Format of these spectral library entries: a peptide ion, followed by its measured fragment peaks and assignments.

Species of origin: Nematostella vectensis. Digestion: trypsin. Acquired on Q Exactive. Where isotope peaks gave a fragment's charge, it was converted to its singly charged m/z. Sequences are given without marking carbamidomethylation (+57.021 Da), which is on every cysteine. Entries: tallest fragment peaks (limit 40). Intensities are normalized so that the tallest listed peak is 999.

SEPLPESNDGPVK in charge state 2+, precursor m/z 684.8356
peak_mz=110.071 y=39
peak_mz=120.081 y=18
peak_mz=129.102 y=108 annotation=y1-H2O
peak_mz=140.047 y=25
peak_mz=147.112 y=33 annotation=y1
peak_mz=154.050 y=17
peak_mz=155.082 y=18 annotation=int GP
peak_mz=171.077 y=17
peak_mz=175.119 y=33
peak_mz=183.149 y=263 annotation=int PL-CO
peak_mz=189.087 y=70 annotation=a2
peak_mz=211.144 y=190 annotation=int PL
peak_mz=217.082 y=95 annotation=b2
peak_mz=227.103 y=16 annotation=int EP
peak_mz=280.140 y=37
peak_mz=285.143 y=16
peak_mz=299.172 y=19
peak_mz=314.134 y=100 annotation=b3
peak_mz=399.226 y=17 annotation=a4
peak_mz=400.256 y=70 annotation=y4
peak_mz=409.208 y=16 annotation=b4-H2O
peak_mz=427.219 y=21 annotation=b4
peak_mz=540.354 y=18
peak_mz=561.266 y=20
peak_mz=621.348 y=44
peak_mz=690.310 y=30
peak_mz=716.356 y=44 annotation=y7
peak_mz=803.396 y=15
peak_mz=804.406 y=16
peak_mz=830.435 y=88
peak_mz=904.453 y=15
peak_mz=925.438 y=13
peak_mz=942.451 y=999 annotation=y9
peak_mz=1000.548 y=30
peak_mz=1055.537 y=46 annotation=y10
peak_mz=1128.613 y=17
peak_mz=1152.589 y=157 annotation=y11
peak_mz=1225.658 y=22
peak_mz=1367.682 y=153
peak_mz=1369.771 y=379
Confidence in the match: 99%